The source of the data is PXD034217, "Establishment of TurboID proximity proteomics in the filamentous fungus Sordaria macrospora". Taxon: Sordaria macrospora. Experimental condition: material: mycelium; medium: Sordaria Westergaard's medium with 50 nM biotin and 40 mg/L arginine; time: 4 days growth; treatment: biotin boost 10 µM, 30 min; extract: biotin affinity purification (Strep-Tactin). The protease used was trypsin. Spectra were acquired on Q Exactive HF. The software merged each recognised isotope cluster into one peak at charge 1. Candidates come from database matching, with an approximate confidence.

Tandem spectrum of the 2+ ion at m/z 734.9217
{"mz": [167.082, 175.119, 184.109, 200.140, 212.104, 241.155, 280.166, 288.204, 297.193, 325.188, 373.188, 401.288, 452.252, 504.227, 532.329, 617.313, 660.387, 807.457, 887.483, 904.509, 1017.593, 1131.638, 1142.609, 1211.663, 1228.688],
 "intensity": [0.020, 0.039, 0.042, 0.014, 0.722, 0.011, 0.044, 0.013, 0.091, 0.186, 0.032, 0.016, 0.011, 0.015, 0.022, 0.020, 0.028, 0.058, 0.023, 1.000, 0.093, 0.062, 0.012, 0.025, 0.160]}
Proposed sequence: (fo)-LVPNIPFQMLLR
Posterior probability: 90%
PTMs: formylation on the N-terminus | Calculated monoisotopic mass: 1467.8272 Da | Share of listed intensity explained: 93% | Bonds covered: 10 of 11 | From protein: Pyruvate carboxylase (SMACR_05967, A0A8S8ZUM7) | Organism: Sordaria macrospora
Fragment matches: 175.12 = y1; 184.11 = internal PN-CO; 212.10 = internal PN; 241.16 = b2; 288.20 = y2; 325.19 = internal PNI; 373.19 = internal PFQ; 401.29 = y3; 452.25 = b4; 504.23 = internal PFQM; 532.33 = y4; 617.31 = internal PFQML; 660.39 = y5; 807.46 = y6; 887.48 = y7-NH3; 904.51 = y7; 1017.59 = y8; 1131.64 = y9; 1211.66 = y10-NH3; 1228.69 = y10